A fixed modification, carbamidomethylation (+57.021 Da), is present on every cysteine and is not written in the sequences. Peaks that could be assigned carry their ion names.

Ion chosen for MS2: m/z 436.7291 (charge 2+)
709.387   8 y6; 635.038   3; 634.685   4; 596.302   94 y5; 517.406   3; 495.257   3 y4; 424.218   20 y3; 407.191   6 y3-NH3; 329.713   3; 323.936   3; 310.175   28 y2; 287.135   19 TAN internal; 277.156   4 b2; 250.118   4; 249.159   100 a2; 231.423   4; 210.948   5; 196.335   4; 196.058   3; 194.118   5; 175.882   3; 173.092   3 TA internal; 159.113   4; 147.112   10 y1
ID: YITANYK
How sure: very strong
Mods: none
Chemical formula: C41H61N9O12
Calculated mass: 871.4440 Da
Bonds covered: 6 of 6
Neutral mass: 871.444 Da
Order not shown by the fragments: none

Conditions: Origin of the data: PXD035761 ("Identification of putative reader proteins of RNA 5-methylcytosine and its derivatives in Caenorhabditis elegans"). Species: Caenorhabditis elegans. Sample details: material: whole worm lysate, RNA bait pulldown; time: gravid adult; medium: NGM plates with E. coli HB101. Cleavage enzyme: trypsin. Measured on Q Exactive. Where isotope peaks gave a fragment's charge, it was converted to its singly charged m/z.